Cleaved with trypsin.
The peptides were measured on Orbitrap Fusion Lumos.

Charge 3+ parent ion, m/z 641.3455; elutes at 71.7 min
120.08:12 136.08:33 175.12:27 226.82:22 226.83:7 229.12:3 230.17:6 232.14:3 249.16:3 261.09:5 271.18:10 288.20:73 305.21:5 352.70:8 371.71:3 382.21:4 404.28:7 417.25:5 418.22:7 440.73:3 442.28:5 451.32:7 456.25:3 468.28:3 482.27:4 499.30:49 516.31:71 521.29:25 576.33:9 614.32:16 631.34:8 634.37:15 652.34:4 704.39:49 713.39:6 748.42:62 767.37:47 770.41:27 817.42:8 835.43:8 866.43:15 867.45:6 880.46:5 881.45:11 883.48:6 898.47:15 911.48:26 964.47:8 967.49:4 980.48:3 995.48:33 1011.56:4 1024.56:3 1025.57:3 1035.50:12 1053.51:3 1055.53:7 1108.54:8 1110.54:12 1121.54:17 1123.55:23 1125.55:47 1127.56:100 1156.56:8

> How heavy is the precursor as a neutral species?
The value is 1921.015 Da, the product of (m/z − 1.00728) and 3.

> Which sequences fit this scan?
[TMTpro]-TDLNYLQGVDGPIGR, confident, 99%

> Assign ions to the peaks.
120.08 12 unknown
136.08 33 immonium Y
175.12 27 y1
226.82 22 unknown
226.83 7 unknown
229.12 3 unknown
230.17 6 unknown
232.14 3 y2
249.16 3 unknown
261.09 5 unknown
271.18 10 unknown
288.20 73 unknown
305.21 5 intact tag
352.70 8 unknown
371.71 3 unknown
382.21 4 unknown
404.28 7 unknown
417.25 5 unknown
418.22 7 unknown
440.73 3 y9-H2O^2+
442.28 5 y4
451.32 7 unknown
456.25 3 unknown
468.28 3 unknown
482.27 4 y5-NH3
499.30 49 y5
516.31 71 unknown
521.29 25 b2
576.33 9 unknown
614.32 16 y6
631.34 8 unknown
634.37 15 b3
652.34 4 unknown
704.39 49 unknown
713.39 6 y7
748.42 62 b4
767.37 47 unknown
770.41 27 y8
817.42 8 unknown
835.43 8 unknown
866.43 15 unknown
867.45 6 unknown
880.46 5 y9-H2O
881.45 11 y9-NH3
883.48 6 a5
898.47 15 y9
911.48 26 b5
964.47 8 unknown
967.49 4 unknown
980.48 3 unknown
995.48 33 unknown
1011.56 4 y10
1024.56 3 b6
1025.57 3 b6 13C
1035.50 12 unknown
1053.51 3 unknown
1055.53 7 unknown
1108.54 8 unknown
1110.54 12 unknown
1121.54 17 unknown
1123.55 23 unknown
1125.55 47 unknown
1127.56 100 unknown
1156.56 8 unknown

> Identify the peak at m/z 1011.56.
The signal at m/z 1011.56 is annotated y10: the last 10 residues (LQGVDGPIGR), charge 1+.

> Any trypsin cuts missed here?
Count: 0.

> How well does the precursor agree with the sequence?
Calculation gives m/z 641.3483, hence an error of -4.3 ppm.

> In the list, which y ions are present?
y1, y2, y4, y5, y6, y7, y8, y9 and y10.